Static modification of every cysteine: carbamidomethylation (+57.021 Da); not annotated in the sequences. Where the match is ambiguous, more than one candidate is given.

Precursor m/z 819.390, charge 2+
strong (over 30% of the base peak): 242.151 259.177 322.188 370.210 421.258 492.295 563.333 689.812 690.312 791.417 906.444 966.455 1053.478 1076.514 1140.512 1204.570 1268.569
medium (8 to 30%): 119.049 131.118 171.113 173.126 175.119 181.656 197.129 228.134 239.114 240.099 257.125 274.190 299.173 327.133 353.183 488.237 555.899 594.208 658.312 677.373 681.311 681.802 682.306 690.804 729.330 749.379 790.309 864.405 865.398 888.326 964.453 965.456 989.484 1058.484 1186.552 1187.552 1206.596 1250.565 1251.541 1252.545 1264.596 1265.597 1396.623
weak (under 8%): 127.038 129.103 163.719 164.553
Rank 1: GALQQSM(ox)DNNAAVFR, probability 0.99
Elemental formula: C67H108N22O24S | Share of listed intensity explained: 66% | Backbone bonds with an ion: 12 of 14 | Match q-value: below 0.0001 | Protein's organism: Mycobacterium tuberculosis | Observed mass: 1636.765 Da | Stretches of unproven order: G1-L3
Ion assignments: y1+ at 175.119; y2+ at 322.188; y3+ at 421.258; y4+ at 492.295; y5+ at 563.333; y6+ at 677.373; y7+ at 791.417; y8+ at 906.444; y9+ at 1053.478; y10+ at 1140.512; y11+ at 1268.569; y12+ at 1396.623; b3+ at 242.151; b4+ at 370.210; y9-CH4SO+ at 989.484; y10-CH4SO+ at 1076.514; y11-CH4SO+ at 1204.570; y11-H2O+ at 1250.565; y11-NH3+ at 1251.541; y12-H2O++ at 689.812; y12-NH3++ at 690.312; b4-NH3+ at 353.183; int AV at 171.113; int QQ at 257.125; y11-NH3+ isotope at 1252.545

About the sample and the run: Organism of origin: Mycobacterium tuberculosis H37Rv. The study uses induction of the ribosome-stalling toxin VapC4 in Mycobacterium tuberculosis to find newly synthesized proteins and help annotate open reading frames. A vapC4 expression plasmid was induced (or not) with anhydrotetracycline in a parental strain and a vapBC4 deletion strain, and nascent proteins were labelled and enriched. Proteins were digested with trypsin. The spectra were recorded on Orbitrap Eclipse.